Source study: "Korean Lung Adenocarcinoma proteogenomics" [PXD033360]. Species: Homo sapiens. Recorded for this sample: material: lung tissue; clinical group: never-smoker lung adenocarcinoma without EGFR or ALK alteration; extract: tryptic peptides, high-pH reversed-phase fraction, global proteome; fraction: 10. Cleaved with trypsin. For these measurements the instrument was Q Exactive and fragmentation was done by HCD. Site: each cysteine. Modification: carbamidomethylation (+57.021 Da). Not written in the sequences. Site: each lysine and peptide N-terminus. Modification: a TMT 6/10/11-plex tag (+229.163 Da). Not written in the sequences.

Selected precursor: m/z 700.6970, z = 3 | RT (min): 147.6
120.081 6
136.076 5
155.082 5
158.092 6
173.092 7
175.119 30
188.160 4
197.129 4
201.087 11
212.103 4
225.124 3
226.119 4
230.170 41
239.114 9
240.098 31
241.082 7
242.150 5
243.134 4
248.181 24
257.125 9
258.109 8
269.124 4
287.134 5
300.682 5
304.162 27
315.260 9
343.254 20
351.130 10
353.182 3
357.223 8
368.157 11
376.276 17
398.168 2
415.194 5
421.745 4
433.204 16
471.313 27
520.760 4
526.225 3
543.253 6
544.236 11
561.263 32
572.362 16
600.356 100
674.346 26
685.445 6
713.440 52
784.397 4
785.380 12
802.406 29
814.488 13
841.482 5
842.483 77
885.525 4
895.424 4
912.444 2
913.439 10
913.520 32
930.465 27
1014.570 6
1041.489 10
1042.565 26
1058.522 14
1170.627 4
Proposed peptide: LQELEAEQQQIQEER
Estimated probability: 0.99
Lower-ranked matches: nothing close
PTMs: only the fixed ones
Elemental formula: C85[13C]4H147N24[15N]O33
Calculated monoisotopic mass: 2099.0698 Da
Explained intensity: 84%
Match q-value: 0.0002
Protein: A-kinase anchor protein 9 (AKAP9, Q99996)
Species: Homo sapiens
Measured neutral mass: 2099.069 Da
Stretches of unproven order: none
Fragment ions: 175.119 is y1, 304.162 is y2, 433.204 is y3, 561.263 is y4, 674.346 is y5, 802.406 is y6, 930.465 is y7, 1058.522 is y8, 343.254 is b1, 471.313 is b2, 600.356 is b3, 713.440 is b4, 842.483 is b5, 913.520 is b6, 1042.565 is b7, 1170.627 is b8, 158.092 is y1-17, 287.134 is y2-17, 415.194 is y3-18, 543.253 is y4-18, 544.236 is y4-17, 784.397 is y6-18, 785.380 is y6-17, 913.439 is y7-17, 1041.489 is y8-17, 520.760 is y8-18^2, 315.260 is a1, 572.362 is a3, 685.445 is a4, 814.488 is a5, 885.525 is a6, 1014.570 is a7, 173.092 is int. EA-28, 201.087 is int. EA, 225.124 is int. EL-18, 240.098 is int. QE-18, 242.150 is int. QI, 243.134 is int. EL, 257.125 is int. QQ, 258.109 is int. QE, 230.170 is whole tag